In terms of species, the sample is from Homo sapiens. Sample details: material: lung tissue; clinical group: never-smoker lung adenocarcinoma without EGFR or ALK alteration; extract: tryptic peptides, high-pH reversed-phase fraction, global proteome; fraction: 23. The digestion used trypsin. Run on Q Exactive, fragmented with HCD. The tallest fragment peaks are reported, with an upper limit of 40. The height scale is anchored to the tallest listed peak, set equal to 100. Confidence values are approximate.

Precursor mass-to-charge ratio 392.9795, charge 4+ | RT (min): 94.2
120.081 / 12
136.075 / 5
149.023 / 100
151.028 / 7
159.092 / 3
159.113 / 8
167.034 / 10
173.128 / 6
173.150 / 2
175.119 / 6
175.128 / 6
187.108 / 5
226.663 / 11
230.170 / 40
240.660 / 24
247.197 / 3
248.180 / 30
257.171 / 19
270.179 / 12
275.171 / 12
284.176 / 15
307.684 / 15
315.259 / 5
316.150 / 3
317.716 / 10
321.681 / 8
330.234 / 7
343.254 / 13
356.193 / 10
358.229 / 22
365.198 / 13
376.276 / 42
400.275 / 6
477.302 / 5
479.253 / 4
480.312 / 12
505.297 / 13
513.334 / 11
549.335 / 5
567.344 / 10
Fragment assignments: 376.276 y1 +K[TMT6plex] | 513.334 y2 +H | 257.171 y2 2+ | 358.229 b1 +[TMT6plex]-Q | 505.297 b2 +F | 321.681 b3 2+ +H | 365.198 b4 2+ +S | 479.253 b6 2+ +VE | 356.193 b4-H2O 2+ | 330.234 a1 | 477.302 a2 | 316.150 internal-SVE | 120.081 imm. F | 230.170 tag ion
Peptide call: [TMT6plex]-QFHSVEVHK[TMT6plex] - 99%
Mods: a TMT 6/10/11-plex tag on the N-terminus and a TMT 6/10/11-plex tag on K9
Molecular formula: C66[13C]8H115N17[15N]2O18
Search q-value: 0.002
Observed mass: 1567.889 Da